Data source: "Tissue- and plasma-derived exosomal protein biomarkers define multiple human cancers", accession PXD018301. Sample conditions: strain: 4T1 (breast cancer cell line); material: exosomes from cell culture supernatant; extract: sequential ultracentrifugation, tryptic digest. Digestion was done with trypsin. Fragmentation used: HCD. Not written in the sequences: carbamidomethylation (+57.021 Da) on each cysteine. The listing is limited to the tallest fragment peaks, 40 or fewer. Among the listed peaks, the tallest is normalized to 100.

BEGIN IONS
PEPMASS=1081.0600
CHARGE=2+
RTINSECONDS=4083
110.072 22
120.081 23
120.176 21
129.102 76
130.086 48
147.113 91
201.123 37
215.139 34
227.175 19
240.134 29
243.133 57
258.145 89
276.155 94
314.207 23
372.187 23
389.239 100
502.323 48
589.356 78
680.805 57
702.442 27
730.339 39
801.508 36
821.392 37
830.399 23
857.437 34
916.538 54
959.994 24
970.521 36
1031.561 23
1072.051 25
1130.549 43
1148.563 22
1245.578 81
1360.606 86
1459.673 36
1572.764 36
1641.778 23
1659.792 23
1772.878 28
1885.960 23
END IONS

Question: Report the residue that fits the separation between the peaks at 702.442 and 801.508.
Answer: The gap equals 99.066 and corresponds to valine (V), which has a residue mass of 99.068.

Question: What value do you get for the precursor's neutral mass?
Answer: It comes to 2160.105 Da, via (m/z − 1.00728) × 2.

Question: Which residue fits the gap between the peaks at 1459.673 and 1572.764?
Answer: With a residue mass of 113.084, leucine or isoleucine (L/I) matches the gap of 113.091.

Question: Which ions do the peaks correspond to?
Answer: 147.113 [y1], 276.155 [y2], 389.239 [y3], 502.323 [y4], 589.356 [y5], 702.442 [y6], 801.508 [y7], 916.538 [y8], 1031.561 [y9], 959.994 [y16 2+], 243.133 [b2], 857.437 [b7], 970.521 [b8], 1130.549 [b9], 1245.578 [b10], 1360.606 [b11], 680.805 [b11 2+], 1459.673 [b12], 730.339 [b12 2+], 1572.764 [b13], 1659.792 [b14], 830.399 [b14 2+], 1772.878 [b15], 1885.960 [b16], 129.102 [y1-H2O], 130.086 [y1-NH3], 258.145 [y2-H2O], 1641.778 [b14-H2O], 821.392 [b14-H2O 2+], 215.139 [a2], 1072.051 [precursor-H2O 2+], 201.123 [int(LS)], 227.175 [int(LL)], 314.207 [int(LSL)]

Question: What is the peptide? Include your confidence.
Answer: IETELRDICN(+0.98)DVLSLLEK
Match confidence: confident
Other candidates: none in contention

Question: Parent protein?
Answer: 14-3-3 protein zeta/delta (YWHAZ, P63104, Homo sapiens), residues 86 to 103 (shared; other genes: 1).